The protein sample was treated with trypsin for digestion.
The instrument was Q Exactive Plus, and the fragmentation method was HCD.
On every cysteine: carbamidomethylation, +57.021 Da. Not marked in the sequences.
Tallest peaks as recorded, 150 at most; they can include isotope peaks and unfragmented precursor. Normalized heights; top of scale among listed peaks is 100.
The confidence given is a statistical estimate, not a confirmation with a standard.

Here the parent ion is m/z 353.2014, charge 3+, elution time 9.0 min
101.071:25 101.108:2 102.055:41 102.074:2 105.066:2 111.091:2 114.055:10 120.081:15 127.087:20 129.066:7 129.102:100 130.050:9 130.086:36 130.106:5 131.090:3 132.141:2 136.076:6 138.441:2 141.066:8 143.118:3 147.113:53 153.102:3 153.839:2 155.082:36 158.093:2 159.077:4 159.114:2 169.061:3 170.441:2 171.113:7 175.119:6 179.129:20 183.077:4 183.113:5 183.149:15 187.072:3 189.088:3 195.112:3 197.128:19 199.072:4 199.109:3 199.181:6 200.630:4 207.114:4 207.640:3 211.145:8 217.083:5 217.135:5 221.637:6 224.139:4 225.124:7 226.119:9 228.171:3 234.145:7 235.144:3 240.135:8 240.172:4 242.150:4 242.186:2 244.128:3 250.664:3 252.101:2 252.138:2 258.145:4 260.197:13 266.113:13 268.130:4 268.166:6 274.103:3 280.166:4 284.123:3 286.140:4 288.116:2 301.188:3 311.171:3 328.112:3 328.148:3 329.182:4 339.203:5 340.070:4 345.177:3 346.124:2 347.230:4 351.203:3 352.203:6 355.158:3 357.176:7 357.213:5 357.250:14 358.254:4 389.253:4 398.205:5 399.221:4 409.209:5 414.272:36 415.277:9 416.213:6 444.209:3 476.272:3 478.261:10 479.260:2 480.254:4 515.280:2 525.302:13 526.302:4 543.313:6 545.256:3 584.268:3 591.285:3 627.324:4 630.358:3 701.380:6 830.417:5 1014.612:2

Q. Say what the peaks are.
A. immonium K (101.108); immonium E (102.055); y1-H2O (129.102); y1-NH3 (130.086); y1-H2O isotope (130.106); y1-NH3 isotope (131.090); y1 (147.113); y3 2+ (179.129); y4 2+ (207.640); b2-NH3 (211.145); b2 (228.171); y2-H2O (242.186); b5 2+ (258.145); y2 (260.197); internal EGP-H2O (266.113); internal GPL (268.166); internal SEG (274.103); internal EGP (284.123); internal KEA-H2O (311.171); internal KEA (329.182); b3-H2O (339.203); b3 (357.213); y3 (357.250); y3 isotope (358.254); y4 (414.272); y4 isotope (415.277); internal KEAS (416.213); b5 (515.280); y5-H2O (525.302); y5-H2O isotope (526.302); y5 (543.313); y7 (701.380); y8 (830.417)

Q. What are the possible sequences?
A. VKEASEGPLK
Match probability: 99%

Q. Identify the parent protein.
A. Glyceraldehyde-3-phosphate dehydrogenase (R4J9E2), residues 259 to 268.

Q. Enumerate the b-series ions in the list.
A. b2, b3 and b5.

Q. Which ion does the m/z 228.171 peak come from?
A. For m/z 228.171, the assignment is b2: the first 2 residues (VK), charge 1+.